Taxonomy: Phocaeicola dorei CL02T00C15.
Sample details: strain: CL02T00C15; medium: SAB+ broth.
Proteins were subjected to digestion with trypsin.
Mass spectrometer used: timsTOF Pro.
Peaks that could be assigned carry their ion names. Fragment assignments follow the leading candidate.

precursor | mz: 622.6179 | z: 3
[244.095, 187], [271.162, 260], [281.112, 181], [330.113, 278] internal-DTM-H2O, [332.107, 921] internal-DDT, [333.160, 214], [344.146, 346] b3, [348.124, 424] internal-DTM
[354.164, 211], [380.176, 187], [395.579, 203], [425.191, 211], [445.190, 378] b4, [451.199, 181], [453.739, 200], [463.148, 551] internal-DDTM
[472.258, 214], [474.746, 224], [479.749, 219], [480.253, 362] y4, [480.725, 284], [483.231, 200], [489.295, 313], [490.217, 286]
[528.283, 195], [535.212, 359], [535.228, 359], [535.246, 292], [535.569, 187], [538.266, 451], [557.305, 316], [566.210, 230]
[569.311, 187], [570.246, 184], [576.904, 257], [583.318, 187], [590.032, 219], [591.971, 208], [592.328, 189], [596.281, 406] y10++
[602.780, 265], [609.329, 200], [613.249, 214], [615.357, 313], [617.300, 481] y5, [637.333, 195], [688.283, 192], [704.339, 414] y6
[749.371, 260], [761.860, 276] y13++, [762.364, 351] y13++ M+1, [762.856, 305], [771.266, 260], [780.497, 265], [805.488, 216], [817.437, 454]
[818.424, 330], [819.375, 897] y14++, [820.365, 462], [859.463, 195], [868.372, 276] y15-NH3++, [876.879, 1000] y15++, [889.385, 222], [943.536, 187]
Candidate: IDDTMVNEMLSHDAFK
Probability correct: 99%
Formula: C79H124N20O28S2; Precursor mass error: -0.9 ppm; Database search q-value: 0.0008; Protein: SusD/RagB family nutrient-binding outer membrane lipoprotein (E1J06_18920, A0A4R4HEP0); Organism: Phocaeicola dorei; Stretches of unproven order: M5-V6, N7-L10, D13-K16